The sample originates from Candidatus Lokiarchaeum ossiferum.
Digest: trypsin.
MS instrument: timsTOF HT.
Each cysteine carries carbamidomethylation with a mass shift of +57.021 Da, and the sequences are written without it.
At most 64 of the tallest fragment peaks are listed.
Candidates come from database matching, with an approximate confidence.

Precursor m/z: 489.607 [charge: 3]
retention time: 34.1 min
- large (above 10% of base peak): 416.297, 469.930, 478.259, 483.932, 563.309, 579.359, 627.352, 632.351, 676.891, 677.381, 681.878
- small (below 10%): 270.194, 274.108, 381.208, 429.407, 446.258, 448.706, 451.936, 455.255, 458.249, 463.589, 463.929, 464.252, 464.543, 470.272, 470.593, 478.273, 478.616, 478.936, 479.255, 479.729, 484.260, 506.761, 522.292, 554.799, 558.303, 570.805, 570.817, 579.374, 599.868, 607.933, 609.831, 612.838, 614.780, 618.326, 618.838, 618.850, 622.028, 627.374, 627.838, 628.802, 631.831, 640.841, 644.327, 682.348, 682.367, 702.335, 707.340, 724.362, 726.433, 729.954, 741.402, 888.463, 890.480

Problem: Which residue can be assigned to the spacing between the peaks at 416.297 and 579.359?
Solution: The separation is 163.062, consistent with tyrosine (Y) at residue mass 163.063.

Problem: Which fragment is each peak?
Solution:
| m/z | ion |
|---|---|
| 416.30 | y3 |
| 579.36 | y4 |
| 726.43 | y5 |
| 570.82 | y8++ |
| 627.35 | y9++ |
| 676.89 | y10++ |
| 741.40 | b6 |
| 888.46 | b7 |
| 618.84 | y9-NH3++ |
| 724.36 | b6-NH3 |
| 483.93 | parent-NH3+++ |
| 270.19 | internal LR |

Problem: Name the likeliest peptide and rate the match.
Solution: {"NVLREEFYLRK": "99%"}

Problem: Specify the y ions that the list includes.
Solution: y3, y4, y5, y8, y9 and y10.

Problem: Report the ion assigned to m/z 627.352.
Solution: The m/z 627.352 peak is y9++, meaning the last 9 residues (LREEFYLRK), charge 2+.

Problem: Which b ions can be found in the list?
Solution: b6 and b7.

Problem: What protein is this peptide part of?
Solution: THIF-type NAD/FAD binding fold domain-containing protein (NEF87_002995, A0ABY6HT67), residues 325 to 335.